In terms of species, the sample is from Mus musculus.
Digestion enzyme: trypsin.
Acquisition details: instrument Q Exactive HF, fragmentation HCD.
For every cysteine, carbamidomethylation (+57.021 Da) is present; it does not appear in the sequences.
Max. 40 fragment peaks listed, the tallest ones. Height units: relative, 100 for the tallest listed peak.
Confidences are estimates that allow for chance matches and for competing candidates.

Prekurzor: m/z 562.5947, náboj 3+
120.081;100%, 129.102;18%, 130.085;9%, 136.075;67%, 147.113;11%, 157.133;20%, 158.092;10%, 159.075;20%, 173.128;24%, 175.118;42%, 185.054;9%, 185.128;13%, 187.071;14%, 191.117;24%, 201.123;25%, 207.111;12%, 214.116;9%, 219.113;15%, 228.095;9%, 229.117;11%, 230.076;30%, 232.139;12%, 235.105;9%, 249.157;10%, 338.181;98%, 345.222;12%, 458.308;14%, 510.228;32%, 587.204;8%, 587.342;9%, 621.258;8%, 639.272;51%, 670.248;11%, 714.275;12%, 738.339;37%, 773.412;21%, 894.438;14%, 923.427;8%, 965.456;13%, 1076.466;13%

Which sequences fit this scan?
DNFSSAVAGVVEGDYR
Reliability: firm, 99%

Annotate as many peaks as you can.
[(120.081, "imm(F)"), (338.181, "y(2)"), (136.075, "imm(Y)"), (639.272, "y(5)"), (175.118, "y(1)"), (738.339, "y(6)"), (510.228, "y(4)"), (230.076, "b(2)"), (201.123, "VE-CO internal"), (159.075, "SA internal"), (187.071, "EG internal"), (965.456, "y(9)"), (207.111, "FS-CO internal"), (229.117, "VE internal"), (158.092, "y(1)-NH3"), (235.105, "FS internal"), (621.258, "y(5)-H2O")]

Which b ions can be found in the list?
b2.

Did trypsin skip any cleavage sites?
No site was missed.

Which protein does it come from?
BBSome complex member BBS2 (Bbs2, Q9CWF6), residues 283 to 298.

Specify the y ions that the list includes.
y1, y2, y4, y5, y6 and y9.